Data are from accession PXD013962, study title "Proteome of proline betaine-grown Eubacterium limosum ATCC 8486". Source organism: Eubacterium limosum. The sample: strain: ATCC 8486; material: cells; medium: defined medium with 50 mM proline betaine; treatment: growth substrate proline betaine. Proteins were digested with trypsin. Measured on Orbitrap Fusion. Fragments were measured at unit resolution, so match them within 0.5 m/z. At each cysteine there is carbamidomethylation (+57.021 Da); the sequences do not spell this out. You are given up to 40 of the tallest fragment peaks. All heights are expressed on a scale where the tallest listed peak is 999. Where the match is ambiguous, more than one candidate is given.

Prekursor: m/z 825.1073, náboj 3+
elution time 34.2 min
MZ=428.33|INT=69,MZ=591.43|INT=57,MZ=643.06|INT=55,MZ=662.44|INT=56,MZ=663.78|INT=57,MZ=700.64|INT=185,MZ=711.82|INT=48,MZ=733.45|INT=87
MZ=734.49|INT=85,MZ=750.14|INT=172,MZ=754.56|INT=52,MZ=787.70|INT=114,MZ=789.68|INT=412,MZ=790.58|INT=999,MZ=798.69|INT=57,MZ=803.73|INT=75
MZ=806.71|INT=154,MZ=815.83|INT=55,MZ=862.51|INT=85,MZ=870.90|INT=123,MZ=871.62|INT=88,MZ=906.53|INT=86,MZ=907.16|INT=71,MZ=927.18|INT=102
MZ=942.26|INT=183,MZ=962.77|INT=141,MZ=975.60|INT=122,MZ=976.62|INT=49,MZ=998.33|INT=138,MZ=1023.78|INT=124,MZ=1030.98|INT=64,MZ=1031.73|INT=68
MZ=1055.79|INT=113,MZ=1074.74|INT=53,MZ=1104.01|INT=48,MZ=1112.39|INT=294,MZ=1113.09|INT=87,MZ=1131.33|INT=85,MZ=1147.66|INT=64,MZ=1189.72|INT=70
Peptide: LVEAHAIAENVHDVLEAAYPALK
Probability: 0.99
Modified residues: none
Chemical formula: C112H177N29O34
Theoretical neutral mass: 2472.3013 Da
Error: -0.5 ppm
Interpreted peaks: 428.33 [y4], 591.43 [y5], 643.06 [b12 2+], 662.44 [y6], 663.78 [y12 2+], 700.64 [b13 2+], 733.45 [y7], 750.14 [b14 2+], 754.56 [y21 3+], 787.70 [y22 3+], 806.71 [b15 2+], 862.51 [y8], 870.90 [b16 2+ or y16 2+], 906.53 [b17 2+ or a9], 927.18 [y17 2+], 942.26 [b18 2+], 962.77 [y18 2+], 975.60 [y9], 976.62 [y9 isotope], 1023.78 [b19 2+], 1030.98 [y19 2+], 1074.74 [y10], 1131.33 [y21 2+], 1147.66 [b11], 1189.72 [y11]